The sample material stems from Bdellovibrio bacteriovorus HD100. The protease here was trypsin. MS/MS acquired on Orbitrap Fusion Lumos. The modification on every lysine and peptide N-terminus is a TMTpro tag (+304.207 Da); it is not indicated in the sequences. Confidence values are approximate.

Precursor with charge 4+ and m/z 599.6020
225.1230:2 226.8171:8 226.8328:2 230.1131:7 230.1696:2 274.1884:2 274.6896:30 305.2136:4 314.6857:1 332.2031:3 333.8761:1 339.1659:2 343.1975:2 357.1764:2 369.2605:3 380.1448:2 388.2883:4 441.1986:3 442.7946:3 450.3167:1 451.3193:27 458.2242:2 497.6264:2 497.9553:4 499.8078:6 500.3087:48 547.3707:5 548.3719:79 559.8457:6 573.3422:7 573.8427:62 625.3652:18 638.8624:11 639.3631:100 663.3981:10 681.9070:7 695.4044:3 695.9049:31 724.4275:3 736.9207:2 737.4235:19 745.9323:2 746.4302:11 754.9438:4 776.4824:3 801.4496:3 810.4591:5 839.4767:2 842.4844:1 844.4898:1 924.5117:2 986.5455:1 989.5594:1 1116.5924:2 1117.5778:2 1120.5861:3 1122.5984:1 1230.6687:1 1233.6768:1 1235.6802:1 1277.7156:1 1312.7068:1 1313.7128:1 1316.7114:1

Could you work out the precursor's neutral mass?
By the relation M = (m/z − 1.00728) × 4, M is 2394.379 Da.

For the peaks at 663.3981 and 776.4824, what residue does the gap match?
The gap comes to 113.0843. The residue that fits is leucine or isoleucine (L/I), residue mass 113.0841.

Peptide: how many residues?
12 residues long.

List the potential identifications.
1) KFDFMITQLDPK - confident

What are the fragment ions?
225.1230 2 ?
226.8171 8 ?
226.8328 2 ?
230.1131 7 internal TQ
230.1696 2 ?
274.1884 2 ?
274.6896 30 y_2^2+
305.2136 4 whole tag
314.6857 1 ?
332.2031 3 y_3^2+
333.8761 1 ?
339.1659 2 ?
343.1975 2 internal ITQ
357.1764 2 internal QLD
369.2605 3 b_1^2+
380.1448 2 ?
388.2883 4 ?
441.1986 3 ?
442.7946 3 b_2^2+
450.3167 1 ?
451.3193 27 y_1
458.2242 2 internal TQLD
497.6264 2 ?
497.9553 4 ?
499.8078 6 ?
500.3087 48 b_3^2+
547.3707 5 ?
548.3719 79 y_2
559.8457 6 y_7^2+
573.3422 7 ?
573.8427 62 b_4^2+
625.3652 18 y_8^2+
638.8624 11 ?
639.3631 100 b_5^2+
663.3981 10 y_3
681.9070 7 ?
695.4044 3 ?
695.9049 31 b_6^2+
724.4275 3 ?
736.9207 2 ?
737.4235 19 b_7-18^2+
745.9323 2 ?
746.4302 11 b_7^2+
754.9438 4 ?
776.4824 3 y_4
801.4496 3 b_8-18^2+
810.4591 5 b_8^2+
839.4767 2 ?
842.4844 1 ?
844.4898 1 ?
924.5117 2 b_10^2+
986.5455 1 ?
989.5594 1 ?
1116.5924 2 ?
1117.5778 2 ?
1120.5861 3 ?
1122.5984 1 ?
1230.6687 1 ?
1233.6768 1 ?
1235.6802 1 ?
1277.7156 1 b_5
1312.7068 1 ?
1313.7128 1 ?
1316.7114 1 ?

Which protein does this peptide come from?
30S ribosomal protein S1 (B9G79_12765, A0A1Z3NA98), residues 165 to 176.